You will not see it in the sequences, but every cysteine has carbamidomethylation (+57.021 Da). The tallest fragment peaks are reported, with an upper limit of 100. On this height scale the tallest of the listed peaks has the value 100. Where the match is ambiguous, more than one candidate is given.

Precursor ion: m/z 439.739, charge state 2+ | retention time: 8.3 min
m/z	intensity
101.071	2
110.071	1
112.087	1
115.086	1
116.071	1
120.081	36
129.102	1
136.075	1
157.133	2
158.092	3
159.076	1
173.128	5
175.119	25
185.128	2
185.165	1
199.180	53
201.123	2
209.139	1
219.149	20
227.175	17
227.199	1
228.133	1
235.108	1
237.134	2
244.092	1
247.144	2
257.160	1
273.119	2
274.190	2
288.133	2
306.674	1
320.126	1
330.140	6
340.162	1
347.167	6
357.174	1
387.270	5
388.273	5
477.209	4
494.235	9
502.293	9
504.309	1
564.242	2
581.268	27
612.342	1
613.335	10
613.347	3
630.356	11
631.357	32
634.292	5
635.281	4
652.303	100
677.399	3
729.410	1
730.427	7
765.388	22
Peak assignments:
| m/z | ion |
|---|---|
| 175.119 | y1 |
| 347.167 | y3 |
| 494.235 | y4 |
| 581.268 | y5 |
| 652.303 | y6 |
| 765.388 | y7 |
| 227.175 | b2 |
| 158.092 | y1-NH3 |
| 273.119 | y2-NH3 |
| 330.140 | y3-NH3 |
| 477.209 | y4-NH3 |
| 564.242 | y5-NH3 |
| 634.292 | y6-H2O |
| 635.281 | y6-NH3 |
| 199.180 | a2 |
| 157.133 | internal-LA-CO |
| 159.076 | internal-AS |
| 185.128 | internal-LA |
| 235.108 | internal-SF |
| 320.126 | internal-FGD |
| 112.087 | R-NH3 immonium |
| 120.081 | F immonium |
Top hit: LLASFGDR (confident, 99%)
Backbone bonds with an ion: 6 of 7; Precursor neutral mass: 877.463 Da

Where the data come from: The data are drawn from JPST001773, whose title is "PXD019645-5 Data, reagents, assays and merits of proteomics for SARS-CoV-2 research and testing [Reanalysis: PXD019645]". The protease used was trypsin. Instrument = Orbitrap Fusion Lumos.